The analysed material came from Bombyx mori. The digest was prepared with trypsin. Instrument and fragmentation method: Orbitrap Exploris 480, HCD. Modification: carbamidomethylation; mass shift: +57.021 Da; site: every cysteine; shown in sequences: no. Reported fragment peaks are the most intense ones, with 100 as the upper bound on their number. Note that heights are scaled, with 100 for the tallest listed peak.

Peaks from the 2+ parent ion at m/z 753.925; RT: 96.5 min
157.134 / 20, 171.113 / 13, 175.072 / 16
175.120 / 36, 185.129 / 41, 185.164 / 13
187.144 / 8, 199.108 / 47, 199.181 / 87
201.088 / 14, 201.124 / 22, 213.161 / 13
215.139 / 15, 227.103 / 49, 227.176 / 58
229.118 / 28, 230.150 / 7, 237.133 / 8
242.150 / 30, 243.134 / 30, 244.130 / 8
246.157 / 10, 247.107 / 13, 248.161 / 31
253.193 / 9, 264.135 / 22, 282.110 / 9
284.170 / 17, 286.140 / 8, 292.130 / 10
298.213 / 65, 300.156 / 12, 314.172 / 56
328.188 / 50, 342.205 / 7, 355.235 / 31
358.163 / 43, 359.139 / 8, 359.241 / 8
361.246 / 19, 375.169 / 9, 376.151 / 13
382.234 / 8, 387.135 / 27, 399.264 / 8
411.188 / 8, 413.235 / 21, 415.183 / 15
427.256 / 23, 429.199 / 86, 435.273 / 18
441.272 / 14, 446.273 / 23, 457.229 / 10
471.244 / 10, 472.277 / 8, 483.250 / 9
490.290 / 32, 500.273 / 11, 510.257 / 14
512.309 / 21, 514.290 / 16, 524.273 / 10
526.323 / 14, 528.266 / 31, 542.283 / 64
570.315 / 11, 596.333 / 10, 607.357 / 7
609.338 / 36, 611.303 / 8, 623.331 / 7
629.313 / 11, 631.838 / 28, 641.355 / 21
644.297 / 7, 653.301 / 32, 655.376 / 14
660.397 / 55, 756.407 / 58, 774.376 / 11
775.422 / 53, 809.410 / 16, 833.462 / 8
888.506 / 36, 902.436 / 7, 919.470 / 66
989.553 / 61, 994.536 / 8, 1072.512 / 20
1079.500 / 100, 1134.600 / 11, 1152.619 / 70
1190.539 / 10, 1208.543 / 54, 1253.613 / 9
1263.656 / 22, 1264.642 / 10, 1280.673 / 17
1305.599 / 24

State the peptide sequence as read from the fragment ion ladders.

Precursor m/z 753.925 at 2+ works out to 1505.835 Da neutral mass.

y series read C-terminus first; origin at water plus a proton (19.018):
y2 248.161: +229.143 = tentatively K + T, order unknown
y3 361.246: +113.085 = L/I
y4 490.290: +129.044 = E
y6 660.397: +170.107 = tentatively A + V, or G + L/I, order unknown
y7 775.422: +115.025 = possibly D
y8 888.506: +113.084 = L/I
y9 989.553: +101.047 = T
y10 1152.619: +163.066 = Y
y11 1280.673: +128.054 = Q
From the last y ion up to MH+: 226.17 = possibly L/I + L/I

b series, read from the N-terminus, beginning at a proton (1.007):
b2 227.176: +226.169 = possibly L/I + L/I
b3 355.235: +128.059 = Q

Combined: <226.169>QYTL<115.025><170.107>EL<229.143>. These steps give only the mass of each gap. Each L may be isoleucine.

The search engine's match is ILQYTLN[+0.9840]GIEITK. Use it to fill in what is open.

Gap 226.169 -> IL (226.168)
Gap 115.025 -> N[+0.9840] (115.027)
Gap 170.107 -> GI (170.106)
Gap 229.143 -> TK (229.143)
Peptide mass: 1505.834 Da (calculated).

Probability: 99%
Fragment ions:
| m/z | ion |
|---|---|
| 248.16 | y2 +TK |
| 361.25 | y3 +I |
| 490.29 | y4 +E |
| 660.40 | y6 +GI |
| 775.42 | y7 +N[+0.9840] |
| 888.51 | y8 +L |
| 989.55 | y9 +T |
| 1152.62 | y10 +Y |
| 1280.67 | y11 +Q |
| 227.18 | b2 +IL |
| 355.24 | b3 +Q |
| 230.15 | y2-H2O |
| 472.28 | y4-H2O |
| 1134.60 | y10-H2O |
| 1263.66 | y11-NH3 |
| 631.84 | y11-H2O²⁺ |
| 199.18 | a2 |
| 286.14 | int LN[+0.9840]G |
| 300.16 | int GIE |
| 415.18 | int N[+0.9840]GIE |